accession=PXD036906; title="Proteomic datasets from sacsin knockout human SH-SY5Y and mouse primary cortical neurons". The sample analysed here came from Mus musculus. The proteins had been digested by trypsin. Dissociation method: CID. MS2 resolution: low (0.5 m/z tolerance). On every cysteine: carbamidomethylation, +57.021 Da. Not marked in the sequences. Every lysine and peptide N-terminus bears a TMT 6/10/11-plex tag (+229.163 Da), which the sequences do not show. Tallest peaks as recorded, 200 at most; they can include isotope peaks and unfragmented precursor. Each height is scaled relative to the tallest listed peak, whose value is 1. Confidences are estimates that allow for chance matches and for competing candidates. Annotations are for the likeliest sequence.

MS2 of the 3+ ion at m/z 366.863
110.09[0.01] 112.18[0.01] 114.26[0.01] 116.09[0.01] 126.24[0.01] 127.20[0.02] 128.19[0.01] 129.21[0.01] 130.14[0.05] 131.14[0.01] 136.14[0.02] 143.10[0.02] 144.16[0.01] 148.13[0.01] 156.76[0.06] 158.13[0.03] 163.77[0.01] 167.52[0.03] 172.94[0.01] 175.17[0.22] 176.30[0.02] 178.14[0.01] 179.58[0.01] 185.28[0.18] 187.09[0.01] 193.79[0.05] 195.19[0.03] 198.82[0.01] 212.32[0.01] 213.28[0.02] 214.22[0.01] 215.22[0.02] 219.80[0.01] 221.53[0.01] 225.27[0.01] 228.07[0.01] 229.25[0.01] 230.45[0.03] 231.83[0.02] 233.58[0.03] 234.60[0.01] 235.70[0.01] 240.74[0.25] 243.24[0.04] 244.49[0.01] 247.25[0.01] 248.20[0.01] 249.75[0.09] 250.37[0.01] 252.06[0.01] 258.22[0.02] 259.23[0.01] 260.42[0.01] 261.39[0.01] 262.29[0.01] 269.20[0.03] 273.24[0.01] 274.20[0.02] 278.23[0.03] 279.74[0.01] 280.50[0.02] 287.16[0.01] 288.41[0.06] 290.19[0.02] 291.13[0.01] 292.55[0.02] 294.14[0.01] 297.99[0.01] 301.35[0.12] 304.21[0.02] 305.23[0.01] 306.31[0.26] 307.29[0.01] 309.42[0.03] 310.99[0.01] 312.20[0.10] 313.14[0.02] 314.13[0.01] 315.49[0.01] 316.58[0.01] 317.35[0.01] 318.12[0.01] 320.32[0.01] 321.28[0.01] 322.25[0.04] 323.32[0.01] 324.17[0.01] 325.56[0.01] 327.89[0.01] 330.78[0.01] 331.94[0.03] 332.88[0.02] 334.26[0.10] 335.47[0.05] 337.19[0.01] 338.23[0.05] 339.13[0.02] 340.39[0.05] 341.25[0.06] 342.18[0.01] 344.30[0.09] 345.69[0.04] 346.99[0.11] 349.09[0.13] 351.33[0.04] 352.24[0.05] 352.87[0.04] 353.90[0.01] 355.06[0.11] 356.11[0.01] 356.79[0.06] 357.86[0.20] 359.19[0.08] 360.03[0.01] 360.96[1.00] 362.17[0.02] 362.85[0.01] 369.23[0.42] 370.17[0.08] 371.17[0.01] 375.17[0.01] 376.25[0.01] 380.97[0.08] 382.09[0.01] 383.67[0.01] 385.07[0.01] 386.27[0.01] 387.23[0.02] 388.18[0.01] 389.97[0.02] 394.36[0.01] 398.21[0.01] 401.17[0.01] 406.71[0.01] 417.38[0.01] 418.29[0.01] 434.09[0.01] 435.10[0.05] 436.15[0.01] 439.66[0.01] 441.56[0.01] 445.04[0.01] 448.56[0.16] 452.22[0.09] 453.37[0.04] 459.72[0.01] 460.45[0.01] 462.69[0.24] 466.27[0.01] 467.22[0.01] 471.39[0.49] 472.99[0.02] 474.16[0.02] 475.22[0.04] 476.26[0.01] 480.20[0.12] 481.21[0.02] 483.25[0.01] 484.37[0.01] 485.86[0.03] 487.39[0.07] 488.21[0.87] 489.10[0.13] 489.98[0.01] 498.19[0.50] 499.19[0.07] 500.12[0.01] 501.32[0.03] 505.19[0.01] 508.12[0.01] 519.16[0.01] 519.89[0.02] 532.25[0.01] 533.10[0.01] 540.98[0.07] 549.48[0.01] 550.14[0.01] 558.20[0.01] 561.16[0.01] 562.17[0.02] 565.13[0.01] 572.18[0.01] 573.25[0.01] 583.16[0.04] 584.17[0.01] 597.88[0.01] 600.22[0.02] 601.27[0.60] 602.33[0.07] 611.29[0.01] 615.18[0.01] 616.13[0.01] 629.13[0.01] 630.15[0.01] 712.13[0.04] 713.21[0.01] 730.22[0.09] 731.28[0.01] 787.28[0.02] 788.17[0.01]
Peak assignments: 175.17 y1, 312.20 y2, 369.23 y3, 185.28 y3++, 498.19 y4, 249.75 y4++, 306.31 y5++, 359.19 b1, 488.21 b2, 601.27 b3, 301.35 b3++, 730.22 b4, 462.69 b6++, 480.20 y4-H2O, 240.74 y4-H2O++, 360.96 prec-H2O+++, 360.03 b1 13C, 370.17 y3 13C, 481.21 y4-H2O 13C, 489.10 b2 13C, 499.19 y4 13C, 602.33 b3 13C, 731.28 b4 13C
Top candidate: EELEGHR
Assignment confidence: 99%
Could also be: none
Modifications: only the fixed ones
Molecular formula: C43[13C]4H76N13[15N]O16
Calculated monoisotopic mass: 1097.5668 Da
Explained intensity: 56%
Backbone bonds with an ion: 6 of 6
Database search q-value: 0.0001
Precursor neutral mass: 1097.567 Da
Residues whose order the peaks leave open: none